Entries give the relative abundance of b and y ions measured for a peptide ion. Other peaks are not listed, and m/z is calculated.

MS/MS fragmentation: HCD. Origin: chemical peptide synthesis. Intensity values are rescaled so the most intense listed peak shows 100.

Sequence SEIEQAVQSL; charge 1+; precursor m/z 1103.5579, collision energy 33
132.10 9 y1
217.08 89 b2
219.13 4 y2
330.17 62 b3
347.19 11 y3
459.21 43 b4
587.27 26 b5
658.30 100 b6
757.37 15 b7

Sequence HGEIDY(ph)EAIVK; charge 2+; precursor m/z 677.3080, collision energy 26
147.11 75 y1
195.09 46 b2
246.18 76 y2
324.13 29 b3
359.27 7 y3
430.30 7 y4
437.21 12 b4
462.66 6 b7++
498.18 22 b8++
552.24 24 b5
802.37 12 y6
917.40 20 y7
924.31 20 b7
995.35 74 b8
1030.49 32 y8
1108.43 100 b9
1159.53 25 y9
1207.50 61 b10
1216.55 81 y10

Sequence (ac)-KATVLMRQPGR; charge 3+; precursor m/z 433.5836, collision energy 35
171.11 13 b1
175.12 23 y1
232.14 2 y2
242.15 8 b2
307.18 2 y5++
329.19 9 y3
372.70 3 y6++
429.24 10 y7++
457.25 7 y4
478.78 15 y8++
529.30 33 y9++
564.82 100 y10++
744.39 1 y6

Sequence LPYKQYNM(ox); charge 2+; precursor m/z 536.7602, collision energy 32
166.05 34 y1
211.14 12 b2
280.10 15 y2
374.21 2 b3
431.69 2 y6++
443.16 6 y3
480.22 100 y7++
502.30 3 b4
571.22 6 y4
630.36 3 b5
699.31 24 y5
793.42 6 b6
862.38 41 y6
907.47 7 b7
959.43 25 y7